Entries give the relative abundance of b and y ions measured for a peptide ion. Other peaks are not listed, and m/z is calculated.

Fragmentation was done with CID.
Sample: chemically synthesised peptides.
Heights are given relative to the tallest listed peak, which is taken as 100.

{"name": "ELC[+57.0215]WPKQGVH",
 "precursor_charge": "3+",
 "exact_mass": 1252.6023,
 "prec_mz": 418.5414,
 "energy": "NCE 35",
 "mz_array": [128.076, 156.077, 220.616, 243.134, 255.145, 284.664, 312.167, 333.190, 426.230, 440.225, 500.239, 506.245, 549.774, 562.787, 568.320, 589.244, 665.373, 814.392, 999.472],
 "intensity_array": [1, 1, 1, 1, 1, 2, 2, 57, 100, 4, 1, 32, 1, 1, 1, 1, 1, 1, 1],
 "ion": ["y2^2", "y1", "y4^2", "b2", "y2", "y5^2", "y3", "y6^2", "y7^2", "y4", "b8^2", "y8^2", "b9^2", "y9^2", "y5", "b4", "y6", "b6", "b8"]}

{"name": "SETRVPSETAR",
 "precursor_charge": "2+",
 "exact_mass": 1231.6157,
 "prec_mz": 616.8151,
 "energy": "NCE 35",
 "mz_array": [175.119, 217.082, 246.156, 282.143, 287.153, 318.130, 330.669, 335.680, 347.204, 379.196, 380.203, 443.717, 458.254, 474.231, 476.246, 494.241, 508.778, 529.759, 563.278, 573.299, 660.331, 670.352, 757.384, 759.400, 886.427, 915.501, 987.474, 1016.548, 1058.511],
 "intensity_array": [1, 1, 1, 1, 1, 1, 1, 1, 6, 1, 1, 1, 2, 5, 1, 1, 100, 1, 1, 4, 22, 2, 1, 9, 9, 1, 2, 1, 5],
 "ion": ["y1", "b2", "y2", "y5^2", "b5^2", "b3", "y6^2", "b6^2", "y3", "b7^2", "y7^2", "b8^2", "y8^2", "b4", "y4", "b9^2", "y9^2", "b10^2", "y5", "b5", "y6", "b6", "b7", "y7", "b8", "y8", "b9", "y9", "b10"]}

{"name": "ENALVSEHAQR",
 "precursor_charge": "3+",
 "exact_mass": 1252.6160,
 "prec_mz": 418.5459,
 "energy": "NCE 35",
 "mz_array": [175.119, 244.093, 256.140, 303.178, 315.130, 320.662, 364.178, 374.215, 413.712, 428.214, 470.254, 476.230, 505.773, 511.274, 540.259, 562.794, 640.316, 727.348],
 "intensity_array": [2, 2, 2, 3, 2, 3, 100, 3, 14, 1, 15, 1, 7, 3, 3, 21, 2, 1],
 "ion": ["y1", "b2", "y4^2", "y2", "b3", "y5^2", "y6^2", "y3", "y7^2", "b4", "y8^2", "b9^2", "y9^2", "y4", "b10^2", "y10^2", "y5", "y6"]}

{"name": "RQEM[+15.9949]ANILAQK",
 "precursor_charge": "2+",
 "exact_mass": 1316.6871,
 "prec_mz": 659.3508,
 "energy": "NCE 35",
 "mz_array": [275.171, 285.167, 316.645, 346.208, 373.666, 379.232, 414.210, 430.208, 459.293, 486.750, 517.271, 522.269, 561.245, 572.377, 581.300, 586.298, 632.282, 686.420, 746.325, 757.457, 859.409, 904.492, 972.493, 1033.535, 1043.530, 1161.593, 1171.589],
 "intensity_array": [16, 5, 1, 44, 8, 1, 17, 28, 29, 16, 1, 15, 7, 10, 1, 3, 25, 8, 27, 3, 70, 12, 86, 2, 100, 5, 52],
 "ion": ["y2", "b2", "b5^2", "y3", "b6^2", "y7^2", "b3", "b7^2", "y4", "b8^2", "y9^2", "b9^2", "b4", "y5", "y10^2", "b10^2", "b5", "y6", "b6", "y7", "b7", "y8", "b8", "y9", "b9", "y10", "b10"]}

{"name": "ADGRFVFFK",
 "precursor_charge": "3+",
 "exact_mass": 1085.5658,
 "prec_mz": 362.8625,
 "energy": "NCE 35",
 "mz_array": [147.113, 187.071, 200.601, 221.128, 244.093, 270.663, 274.135, 294.181, 323.669, 344.197, 397.203, 400.194, 422.247, 441.250, 450.758, 470.737, 508.272, 540.318, 547.262, 646.331, 687.386, 793.399],
 "intensity_array": [1, 8, 1, 2, 1, 1, 1, 2, 7, 1, 1, 1, 1, 17, 100, 1, 35, 1, 1, 1, 1, 1],
 "ion": ["y1", "b2", "b4^2", "y3^2", "b3", "y4^2", "b5^2", "y2", "b6^2", "y5^2", "b7^2", "b4", "y6^2", "y3", "y7^2", "b8^2", "y8^2", "y4", "b5", "b6", "y5", "b7"]}

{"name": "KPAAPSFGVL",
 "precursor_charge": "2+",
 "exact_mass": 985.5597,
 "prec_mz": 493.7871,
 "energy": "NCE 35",
 "mz_array": [132.102, 226.155, 231.170, 233.145, 276.661, 288.192, 297.192, 350.195, 368.229, 378.706, 428.240, 435.260, 465.282, 522.292, 552.314, 619.345, 690.382, 699.382, 756.404, 761.419, 855.472, 858.472],
 "intensity_array": [1, 2, 3, 1, 1, 1, 4, 1, 56, 6, 100, 3, 1, 1, 3, 22, 2, 7, 15, 1, 41, 1],
 "ion": ["y1", "b2", "y2", "b5^2", "b6^2", "y3", "b3", "b7^2", "b4", "b8^2", "b9^2", "y4", "b5", "y5", "b6", "y6", "y7", "b7", "b8", "y8", "b9", "y9"]}

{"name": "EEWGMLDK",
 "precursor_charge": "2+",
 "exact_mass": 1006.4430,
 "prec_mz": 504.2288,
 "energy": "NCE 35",
 "mz_array": [147.113, 259.092, 262.140, 282.147, 375.186, 375.224, 439.707, 445.172, 502.193, 506.264, 563.286, 633.234, 746.318, 749.365, 861.345, 878.408],
 "intensity_array": [1, 2, 16, 1, 100, 100, 1, 1, 1, 1, 45, 1, 1, 19, 1, 1],
 "ion": ["y1", "b2", "y2", "y5^2", "y6^2", "y3", "y7^2", "b3", "b4", "y4", "y5", "b5", "b6", "y6", "b7", "y7"]}

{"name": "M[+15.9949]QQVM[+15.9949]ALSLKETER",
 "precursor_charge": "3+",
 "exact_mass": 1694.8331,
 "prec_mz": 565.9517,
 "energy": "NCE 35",
 "mz_array": [175.119, 203.108, 276.101, 304.162, 331.677, 388.219, 404.160, 405.209, 431.735, 488.277, 503.228, 523.796, 534.252, 597.313, 646.848, 650.264, 662.347, 696.847, 710.877, 721.301, 761.368, 774.906, 775.431, 834.385, 862.463, 921.417, 975.547, 1034.501, 1046.584, 1193.620, 1291.638, 1292.688],
 "intensity_array": [2, 1, 16, 1, 5, 4, 10, 9, 28, 10, 9, 38, 20, 24, 100, 3, 10, 1, 67, 6, 3, 21, 21, 3, 8, 1, 1, 2, 1, 1, 1, 1],
 "ion": ["y1", "y3^2", "b2", "y2", "y5^2", "y6^2", "b3", "y3", "y7^2", "y8^2", "b4", "y9^2", "y4", "y10^2", "y11^2", "b5", "y5", "b12^2", "y12^2", "b6", "b13^2", "y13^2", "y6", "b7", "y7", "b8", "y8", "b9", "y9", "y10", "b11", "y11"]}

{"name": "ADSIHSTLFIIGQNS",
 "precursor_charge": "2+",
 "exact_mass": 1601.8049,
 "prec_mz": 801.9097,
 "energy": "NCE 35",
 "mz_array": [274.103, 348.151, 387.187, 405.173, 413.209, 486.743, 518.257, 524.246, 543.285, 599.827, 608.820, 611.278, 628.338, 631.341, 665.362, 692.367, 708.878, 712.326, 749.388, 766.391, 778.409, 825.410, 891.493, 972.479, 992.541, 1079.573, 1085.563, 1198.647, 1216.632, 1255.668, 1329.716, 1383.727, 1416.748, 1497.770],
 "intensity_array": [1, 2, 7, 17, 4, 1, 35, 2, 3, 5, 1, 1, 2, 20, 1, 12, 4, 4, 32, 1, 20, 17, 3, 35, 1, 1, 86, 100, 2, 7, 1, 13, 1, 1],
 "ion": ["b3", "y3", "b4", "y4", "b8^2", "b9^2", "y5", "b5", "b10^2", "b11^2", "y11^2", "b6", "b12^2", "y6", "y12^2", "b13^2", "y13^2", "b7", "b14^2", "y14^2", "y7", "b8", "y8", "b9", "y9", "y10", "b10", "b11", "y11", "b12", "y12", "b13", "y13", "b14"]}

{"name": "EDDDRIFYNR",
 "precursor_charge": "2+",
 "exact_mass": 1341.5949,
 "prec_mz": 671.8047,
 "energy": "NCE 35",
 "mz_array": [245.077, 289.162, 360.104, 434.743, 446.196, 452.225, 475.131, 492.257, 527.727, 549.770, 584.749, 599.294, 607.283, 631.232, 712.378, 744.316, 868.479, 891.384, 983.506, 1054.448, 1098.533, 1168.491, 1213.560],
 "intensity_array": [1, 2, 1, 67, 2, 7, 1, 100, 1, 78, 1, 18, 18, 5, 14, 2, 1, 4, 1, 3, 1, 6, 1],
 "ion": ["b2", "y2", "b3", "y6^2", "b7^2", "y3", "b4", "y7^2", "b8^2", "y8^2", "b9^2", "y4", "y9^2", "b5", "y5", "b6", "y6", "b7", "y7", "b8", "y8", "b9", "y9"]}

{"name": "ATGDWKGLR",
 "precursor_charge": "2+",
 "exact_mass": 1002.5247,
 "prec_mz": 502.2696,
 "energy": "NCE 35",
 "mz_array": [173.092, 175.119, 230.114, 237.163, 288.203, 330.161, 330.203, 345.140, 345.224, 387.716, 415.214, 416.227, 466.751, 473.319, 531.220, 659.315, 659.399, 716.336, 774.426, 829.420, 831.447, 932.495],
 "intensity_array": [10, 16, 2, 1, 7, 36, 36, 78, 78, 19, 11, 100, 88, 54, 12, 80, 80, 5, 11, 15, 48, 1],
 "ion": ["b2", "y1", "b3", "y4^2", "y2", "b6^2", "y5^2", "b4", "y3", "y6^2", "b8^2", "y7^2", "y8^2", "y4", "b5", "b6", "y5", "b7", "y6", "b8", "y7", "y8"]}

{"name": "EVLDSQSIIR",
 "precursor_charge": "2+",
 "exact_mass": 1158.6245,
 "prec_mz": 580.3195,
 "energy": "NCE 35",
 "mz_array": [175.119, 229.118, 288.203, 342.202, 352.208, 401.287, 409.722, 457.229, 466.264, 488.319, 515.798, 544.261, 616.378, 672.320, 703.410, 759.352, 818.437, 872.436, 931.521, 985.520, 1030.589],
 "intensity_array": [23, 29, 73, 11, 1, 25, 2, 39, 66, 76, 3, 5, 34, 10, 74, 3, 100, 10, 82, 14, 1],
 "ion": ["y1", "b2", "y2", "b3", "y6^2", "y3", "y7^2", "b4", "y8^2", "y4", "y9^2", "b5", "y5", "b6", "y6", "b7", "y7", "b8", "y8", "b9", "y9"]}